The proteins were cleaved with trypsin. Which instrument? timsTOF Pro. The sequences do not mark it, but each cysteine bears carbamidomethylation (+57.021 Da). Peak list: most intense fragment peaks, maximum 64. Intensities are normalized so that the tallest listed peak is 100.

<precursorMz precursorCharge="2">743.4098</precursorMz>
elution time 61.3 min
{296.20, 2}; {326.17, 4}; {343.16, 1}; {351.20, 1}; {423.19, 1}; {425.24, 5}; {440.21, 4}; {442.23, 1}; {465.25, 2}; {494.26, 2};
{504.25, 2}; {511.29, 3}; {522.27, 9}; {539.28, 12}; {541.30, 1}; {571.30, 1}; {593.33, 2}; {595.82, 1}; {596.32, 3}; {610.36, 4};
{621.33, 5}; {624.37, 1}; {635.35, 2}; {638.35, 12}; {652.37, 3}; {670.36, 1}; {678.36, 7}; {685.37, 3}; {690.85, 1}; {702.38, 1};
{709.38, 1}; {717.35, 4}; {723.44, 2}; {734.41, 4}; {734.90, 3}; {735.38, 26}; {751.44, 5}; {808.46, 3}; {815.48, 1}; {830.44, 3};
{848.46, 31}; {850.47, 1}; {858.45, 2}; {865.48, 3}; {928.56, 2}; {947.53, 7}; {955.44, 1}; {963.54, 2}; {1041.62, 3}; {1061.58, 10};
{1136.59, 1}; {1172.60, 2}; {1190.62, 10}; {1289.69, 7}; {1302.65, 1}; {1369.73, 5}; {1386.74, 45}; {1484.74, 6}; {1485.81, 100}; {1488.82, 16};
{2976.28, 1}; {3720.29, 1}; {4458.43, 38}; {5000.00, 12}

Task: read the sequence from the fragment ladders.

The precursor's neutral mass is 1484.805 Da, given m/z 743.4098 and charge 2+.

y series from the C-terminal end, starting value H2O + H+ (19.018):
y? 351.20: +332.18 = an unresolved gap
y? 465.25: +114.05 = N
y? 522.27: +57.02 = G
y? 621.33: +99.06 = V
y? 678.36: +57.03 = G
y? 735.38: +57.02 = G
y? 848.46: +113.08 = L/I
y? 947.53: +99.07 = V
y? 1061.58: +114.05 = N
y? 1190.62: +129.04 = E
y? 1289.69: +99.07 = V
y? 1386.74: +97.05 = P
The last y ion falls 99.07 short of MH+, which corresponds to V

The b-ion series, read from the N-terminus, with a start of 1.007 (one proton):
b? 296.20: +295.19 = an unresolved gap
b? 425.24: +129.04 = E
b? 539.28: +114.04 = N
b? 638.35: +99.07 = V
b? 751.44: +113.09 = L/I
b? 808.46: +57.02 = G
b? 865.48: +57.02 = G

Putting the steps together: VPVENVLGGVGN[gap 332.18]. This is not a full sequence. Any L could be I.

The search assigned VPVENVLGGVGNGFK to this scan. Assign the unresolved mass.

- GFK: calculated 332.185, observed 332.18
Peptide mass: 1484.799 Da (calculated).

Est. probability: 99%
Peak identities: {"296.20": "b3", "326.17": "internal-PVE", "343.16": "internal-VEN", "351.20": "y3", "425.24": "b4", "440.21": "internal-PVEN", "442.23": "internal-VENV", "465.25": "y4", "511.29": "a5", "522.27": "y5", "539.28": "b5", "610.36": "a6", "621.33": "y6", "638.35": "b6", "652.37": "internal-PVENVL", "678.36": "y7", "685.37": "y14-NH3 2+", "723.44": "a7", "734.41": "p-H2O 2+", "734.90": "p-NH3 2+", "735.38": "y8", "751.44": "b7", "808.46": "b8", "848.46": "y9", "865.48": "b9", "947.53": "y10", "1061.58": "y11", "1172.60": "y12-H2O", "1190.62": "y12", "1289.69": "y13", "1369.73": "y14-NH3", "1386.74": "y14", "1485.81": "p"}